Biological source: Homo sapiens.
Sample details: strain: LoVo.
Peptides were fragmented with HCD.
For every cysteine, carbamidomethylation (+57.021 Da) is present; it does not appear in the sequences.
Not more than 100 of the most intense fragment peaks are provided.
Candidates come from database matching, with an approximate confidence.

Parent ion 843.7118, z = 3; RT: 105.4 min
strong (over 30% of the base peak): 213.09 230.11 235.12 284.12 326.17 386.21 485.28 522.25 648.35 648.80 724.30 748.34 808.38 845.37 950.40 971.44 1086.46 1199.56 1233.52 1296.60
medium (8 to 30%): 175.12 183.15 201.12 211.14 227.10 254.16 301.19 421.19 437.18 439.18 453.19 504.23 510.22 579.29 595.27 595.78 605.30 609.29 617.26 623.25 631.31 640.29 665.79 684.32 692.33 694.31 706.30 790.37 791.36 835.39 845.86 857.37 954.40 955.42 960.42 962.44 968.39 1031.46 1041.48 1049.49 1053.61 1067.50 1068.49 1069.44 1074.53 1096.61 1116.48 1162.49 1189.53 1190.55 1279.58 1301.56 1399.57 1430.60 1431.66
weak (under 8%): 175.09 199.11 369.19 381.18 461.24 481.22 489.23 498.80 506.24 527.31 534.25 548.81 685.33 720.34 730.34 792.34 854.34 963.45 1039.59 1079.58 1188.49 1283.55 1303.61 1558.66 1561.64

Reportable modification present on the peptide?
Modifications to report: none.

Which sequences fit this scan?
SDPHWTPEPDAPLDYCYVRPN
Confidence: 0.99

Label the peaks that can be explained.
[(230.11, "y2"), (386.21, "y3"), (485.28, "y4"), (648.35, "y5"), (808.38, "y6"), (971.44, "y7"), (1086.46, "y8"), (1199.56, "y9"), (1296.60, "y10"), (648.80, "y10++"), (684.32, "y11++"), (790.37, "y13++"), (437.18, "b4"), (623.25, "b5"), (724.30, "b6"), (950.40, "b8"), (1162.49, "b10"), (1233.52, "b11"), (617.26, "b11++"), (665.79, "b12++"), (1558.66, "b14"), (213.09, "y2-NH3"), (369.19, "y3-NH3"), (631.31, "y5-NH3"), (791.36, "y6-NH3"), (954.40, "y7-NH3"), (1069.44, "y8-NH3"), (1279.58, "y10-NH3"), (640.29, "y10-NH3++"), (706.30, "b6-H2O"), (183.15, "int(PL-CO)"), (199.11, "int(TP)"), (211.14, "int(PL)"), (227.10, "int(PE)"), (235.12, "int(PH)"), (254.16, "int(RP)"), (284.12, "int(PDA)"), (326.17, "int(PLD)"), (381.18, "int(PDAP)"), (439.18, "int(PEPD)"), (510.22, "int(PEPDA)"), (522.25, "int(PHWT)"), (609.29, "int(PDAPLD)"), (748.34, "int(PHWTPE)")]

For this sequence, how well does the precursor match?
The mass error is +2.7 ppm, as the calculated m/z is 843.7095.